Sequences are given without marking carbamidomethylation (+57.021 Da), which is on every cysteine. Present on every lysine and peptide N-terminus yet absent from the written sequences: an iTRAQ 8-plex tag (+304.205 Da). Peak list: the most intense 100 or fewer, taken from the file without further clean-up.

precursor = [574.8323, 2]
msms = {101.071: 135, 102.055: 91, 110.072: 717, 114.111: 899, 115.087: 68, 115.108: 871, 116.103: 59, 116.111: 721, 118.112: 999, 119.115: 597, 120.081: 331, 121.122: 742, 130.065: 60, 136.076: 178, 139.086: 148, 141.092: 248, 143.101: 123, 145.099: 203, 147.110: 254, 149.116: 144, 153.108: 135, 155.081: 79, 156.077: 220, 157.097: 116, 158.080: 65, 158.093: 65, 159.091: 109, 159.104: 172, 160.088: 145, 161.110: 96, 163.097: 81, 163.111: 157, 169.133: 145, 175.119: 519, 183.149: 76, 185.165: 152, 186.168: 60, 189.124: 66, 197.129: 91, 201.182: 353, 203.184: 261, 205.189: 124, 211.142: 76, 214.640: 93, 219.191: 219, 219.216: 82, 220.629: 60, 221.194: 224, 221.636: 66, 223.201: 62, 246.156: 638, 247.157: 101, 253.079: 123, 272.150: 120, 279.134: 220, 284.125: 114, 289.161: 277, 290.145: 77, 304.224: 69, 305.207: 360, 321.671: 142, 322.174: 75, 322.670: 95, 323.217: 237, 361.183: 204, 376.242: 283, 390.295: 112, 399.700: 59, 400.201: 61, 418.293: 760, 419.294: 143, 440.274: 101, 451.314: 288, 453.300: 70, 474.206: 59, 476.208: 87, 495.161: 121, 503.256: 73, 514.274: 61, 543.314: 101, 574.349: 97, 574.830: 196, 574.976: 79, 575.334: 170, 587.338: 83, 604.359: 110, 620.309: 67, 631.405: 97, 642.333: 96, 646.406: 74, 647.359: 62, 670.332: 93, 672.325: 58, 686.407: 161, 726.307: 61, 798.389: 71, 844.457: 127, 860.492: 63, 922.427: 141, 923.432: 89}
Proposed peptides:
#1 LLDVDNR - 0.75
Neutral mass: 1147.650 Da
Labelled peaks:
mz,ion
114.11,tag reporter
115.11,tag reporter
116.10,tag reporter
116.11,tag reporter
118.11,tag reporter
119.12,tag reporter
121.12,tag reporter
158.09,y1-NH3
175.12,y1
289.16,y2
390.30,a1
418.29,b1
419.29,b1 isotope
503.26,y4
574.83,p^2
575.33,p^2 isotope
646.41,b3
860.49,b5

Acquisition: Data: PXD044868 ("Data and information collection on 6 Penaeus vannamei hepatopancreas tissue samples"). Taxonomy: Penaeus vannamei. Sample details: material: hepatopancreas; treatment: white spot syndrome virus infection; time: 12 h post infection. Digestion enzyme: trypsin. Source instrument: Q Exactive HF.